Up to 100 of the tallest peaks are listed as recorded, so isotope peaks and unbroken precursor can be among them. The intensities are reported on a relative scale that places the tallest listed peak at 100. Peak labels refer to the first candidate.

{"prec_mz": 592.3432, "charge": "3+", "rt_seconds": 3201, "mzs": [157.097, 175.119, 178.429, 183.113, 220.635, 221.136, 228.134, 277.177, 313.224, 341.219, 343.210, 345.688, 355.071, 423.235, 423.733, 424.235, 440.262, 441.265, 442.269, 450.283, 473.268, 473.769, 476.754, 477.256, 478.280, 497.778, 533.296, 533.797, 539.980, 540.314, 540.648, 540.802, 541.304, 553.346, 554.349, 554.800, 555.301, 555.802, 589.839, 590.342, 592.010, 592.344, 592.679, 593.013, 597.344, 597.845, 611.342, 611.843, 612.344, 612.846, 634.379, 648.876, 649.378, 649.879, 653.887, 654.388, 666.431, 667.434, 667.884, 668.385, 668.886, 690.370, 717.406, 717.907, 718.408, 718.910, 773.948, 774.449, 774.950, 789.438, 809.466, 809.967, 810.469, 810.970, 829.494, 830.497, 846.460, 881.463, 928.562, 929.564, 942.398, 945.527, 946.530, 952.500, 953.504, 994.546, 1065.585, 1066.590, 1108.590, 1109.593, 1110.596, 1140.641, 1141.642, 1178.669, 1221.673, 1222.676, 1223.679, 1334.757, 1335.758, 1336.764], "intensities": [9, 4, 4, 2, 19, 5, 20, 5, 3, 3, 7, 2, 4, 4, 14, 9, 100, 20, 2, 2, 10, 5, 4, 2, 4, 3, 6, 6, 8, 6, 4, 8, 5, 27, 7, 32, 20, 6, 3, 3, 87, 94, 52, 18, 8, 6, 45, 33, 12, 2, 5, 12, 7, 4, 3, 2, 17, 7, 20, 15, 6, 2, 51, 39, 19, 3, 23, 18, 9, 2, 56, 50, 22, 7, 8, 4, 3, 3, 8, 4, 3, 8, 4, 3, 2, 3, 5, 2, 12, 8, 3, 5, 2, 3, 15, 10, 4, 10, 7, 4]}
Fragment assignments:
- b2, 157.097
- y1, 175.119
- y4^2+, 220.635
- y4^2+ isotope, 221.136
- b3, 228.134
- y5^2+, 277.177
- a4, 313.224
- b4, 341.219
- y3, 343.210
- y4-NH3, 423.235
- b8^2+, 423.733
- b8^2+ isotope, 424.235
- y4, 440.262
- y4 isotope, 441.265
- y4 2nd isotope, 442.269
- a5, 450.283
- b9^2+, 473.268
- b9^2+ isotope, 473.769
- b5, 478.280
- y14^3+, 539.980
- y14^3+ isotope, 540.314
- y14^3+ 2nd isotope, 540.648
- y5, 553.346
- y5 isotope, 554.349
- b10^2+, 554.800
- b10^2+ isotope, 555.301
- b10^2+ 2nd isotope, 555.802
- parent^3+, 592.010
- parent^3+ isotope, 592.344
- parent^3+ 2nd isotope, 592.679
- parent^3+ 3rd isotope, 593.013
- b11^2+, 611.342
- b11^2+ isotope, 611.843
- b11^2+ 2nd isotope, 612.344
- b11^2+ 3rd isotope, 612.846
- b6, 634.379
- y11^2+, 648.876
- y11^2+ isotope, 649.378
- y11^2+ 2nd isotope, 649.879
- y6, 666.431
- y6 isotope, 667.434
- b12^2+, 667.884
- b12^2+ isotope, 668.385
- b12^2+ 2nd isotope, 668.886
- y12^2+, 717.406
- y12^2+ isotope, 717.907
- y12^2+ 2nd isotope, 718.408
- y12^2+ 3rd isotope, 718.910
- y13^2+, 773.948
- y13^2+ isotope, 774.449
- y13^2+ 2nd isotope, 774.950
- y14^2+, 809.466
- y14^2+ isotope, 809.967
- y14^2+ 2nd isotope, 810.469
- y14^2+ 3rd isotope, 810.970
- y7, 829.494
- y7 isotope, 830.497
- b8, 846.460
- y8, 928.562
- y8 isotope, 929.564
- b9, 945.527
- b9 isotope, 946.530
- b10, 1108.590
- b10 isotope, 1109.593
- b10 2nd isotope, 1110.596
- y10, 1140.641
- y10 isotope, 1141.642
- b11, 1221.673
- b11 isotope, 1222.676
- b11 2nd isotope, 1223.679
- b12, 1334.757
- b12 isotope, 1335.758
- b12 2nd isotope, 1336.764
Top candidate: GVALHRPDVYLLPPAR at M+1
Estimated confidence: 0.90
Modifications: none | Chemical formula: C82H132N24O20 | Monoisotopic mass: 1773.0050 Da

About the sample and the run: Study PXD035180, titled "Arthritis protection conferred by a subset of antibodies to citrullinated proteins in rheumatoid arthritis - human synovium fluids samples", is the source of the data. Sample organism: Homo sapiens. Recorded for this sample: material: synovial fluid, immunoprecipitated; clinical group: rheumatoid arthritis. Proteins were subjected to digestion with trypsin. Spectra were acquired by HCD fragmentation; the instrument was Orbitrap Fusion Lumos.